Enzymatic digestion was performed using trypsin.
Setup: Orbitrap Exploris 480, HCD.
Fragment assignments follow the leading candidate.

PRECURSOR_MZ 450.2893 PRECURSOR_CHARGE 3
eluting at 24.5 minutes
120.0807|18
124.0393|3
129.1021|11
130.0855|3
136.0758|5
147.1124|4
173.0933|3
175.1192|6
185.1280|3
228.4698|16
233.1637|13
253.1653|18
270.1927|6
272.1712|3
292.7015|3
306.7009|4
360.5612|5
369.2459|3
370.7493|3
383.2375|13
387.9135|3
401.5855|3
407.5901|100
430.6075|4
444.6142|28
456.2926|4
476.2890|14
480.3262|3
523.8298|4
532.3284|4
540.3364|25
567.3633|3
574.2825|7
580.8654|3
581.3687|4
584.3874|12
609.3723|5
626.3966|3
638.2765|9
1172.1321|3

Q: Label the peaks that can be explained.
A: y1 +K at 147.11 | y5 at 584.39 | y5 2+ at 292.70 | y6 2+ +R at 370.75 | y9 2+ +PLE at 540.34 | y9 3+ at 360.56 | b2 +LR at 270.19 | b4 +PL at 480.33 | b5 +E at 609.37 | b6 2+ +R at 383.24 | b9 2+ +PAL at 523.83 | y1-H2O at 129.10 | y1-NH3 at 130.09 | y5-NH3 at 567.36 | b2-NH3 at 253.17 | b3-H2O 2+ at 175.12 | precursor-NH3 3+ at 444.61

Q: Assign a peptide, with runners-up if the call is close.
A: LRPLERPALRK
Assignment confidence: 0.99